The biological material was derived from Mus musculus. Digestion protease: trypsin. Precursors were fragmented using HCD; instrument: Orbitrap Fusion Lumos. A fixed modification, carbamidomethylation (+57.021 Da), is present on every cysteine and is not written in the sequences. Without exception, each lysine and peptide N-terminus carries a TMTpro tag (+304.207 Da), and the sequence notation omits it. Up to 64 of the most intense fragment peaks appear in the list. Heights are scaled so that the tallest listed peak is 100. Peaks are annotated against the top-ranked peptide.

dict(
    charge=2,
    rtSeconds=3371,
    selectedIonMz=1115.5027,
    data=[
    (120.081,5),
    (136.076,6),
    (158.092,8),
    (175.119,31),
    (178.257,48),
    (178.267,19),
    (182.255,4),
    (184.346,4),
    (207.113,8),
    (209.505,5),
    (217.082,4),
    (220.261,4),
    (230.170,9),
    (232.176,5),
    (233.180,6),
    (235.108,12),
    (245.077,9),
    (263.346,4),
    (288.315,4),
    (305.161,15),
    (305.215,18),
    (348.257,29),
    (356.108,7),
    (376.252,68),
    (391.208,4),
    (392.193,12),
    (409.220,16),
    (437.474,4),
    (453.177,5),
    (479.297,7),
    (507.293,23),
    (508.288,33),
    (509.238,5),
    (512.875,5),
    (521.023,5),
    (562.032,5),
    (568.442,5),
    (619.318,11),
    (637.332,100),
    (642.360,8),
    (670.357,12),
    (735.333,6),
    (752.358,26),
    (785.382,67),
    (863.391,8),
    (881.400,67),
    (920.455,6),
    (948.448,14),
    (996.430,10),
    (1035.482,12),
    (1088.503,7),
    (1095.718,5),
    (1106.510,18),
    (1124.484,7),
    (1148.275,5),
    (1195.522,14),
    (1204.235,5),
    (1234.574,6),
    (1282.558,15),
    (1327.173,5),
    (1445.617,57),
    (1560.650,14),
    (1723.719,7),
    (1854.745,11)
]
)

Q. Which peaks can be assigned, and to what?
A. 175.12: y1 +R | 409.22: y3 +SF | 508.29: y4 +V | 637.33: y5 +E | 752.36: y6 +D | 881.40: y7 +E | 996.43: y8 +D | 1124.48: y9 +Q | 1195.52: y10 +A | 1282.56: y11 +S | 1445.62: y12 +Y | 1560.65: y13 +D | 1723.72: y14 +Y | 1854.75: y15 +M | 376.25: b1 +A | 507.29: b2 +M | 670.36: b3 +Y | 785.38: b4 +D | 948.45: b5 +Y | 1035.48: b6 +S | 1106.51: b7 +A | 1234.57: b8 +Q | 158.09: y1-NH3 | 305.16: y2-NH3 | 391.21: y3-H2O | 392.19: y3-NH3 | 619.32: y5-H2O | 735.33: y6-NH3 | 863.39: y7-H2O | 1088.50: b7-H2O | 348.26: a1 | 479.30: a2 | 642.36: a3 | 920.46: a5 | 207.11: internal SF-CO | 217.08: internal DE-CO | 235.11: internal SF | 245.08: internal DE | 120.08: F immonium | 136.08: Y immonium | 305.22: whole tag

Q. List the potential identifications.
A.
- AMYDYSAQDEDEVSFR (0.99)

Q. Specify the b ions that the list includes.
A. b1, b2, b3, b4, b5, b6, b7 and b8.